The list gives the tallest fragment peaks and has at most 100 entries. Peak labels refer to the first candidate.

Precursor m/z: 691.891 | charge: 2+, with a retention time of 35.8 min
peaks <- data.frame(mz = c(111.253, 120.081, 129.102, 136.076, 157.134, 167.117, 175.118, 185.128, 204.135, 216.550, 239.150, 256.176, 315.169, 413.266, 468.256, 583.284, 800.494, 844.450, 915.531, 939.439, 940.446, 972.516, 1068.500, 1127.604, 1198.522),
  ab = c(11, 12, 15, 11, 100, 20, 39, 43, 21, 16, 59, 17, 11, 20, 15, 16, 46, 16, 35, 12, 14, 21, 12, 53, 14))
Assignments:
y1 +R 175.118
y7 800.494
y8 +D 915.531
y10 +PD 1127.604
b2 +VR 256.176
b4 +PD 468.256
b5 +D 583.284
b2-NH3 239.150
Peptide: VRPDDLTAQVIR
ID confidence: high, 90%
Runners-up: -
Calculated mass: 1381.7678 Da
Share of listed intensity explained: 43%
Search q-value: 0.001
Observed mass: 1381.767 Da
Order not shown by the fragments: V1-R2, P3-D4, L6-I11

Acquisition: Recorded for this sample: organism: biofilm bacterial community (Sphingomonas, Caulobacter, Acidovorax); material: biofilm scraped from pool wall; setting: storage pool for radioactive materials in a nuclear facility. Protease for the digest: trypsin. MS/MS acquired on Q Exactive HF.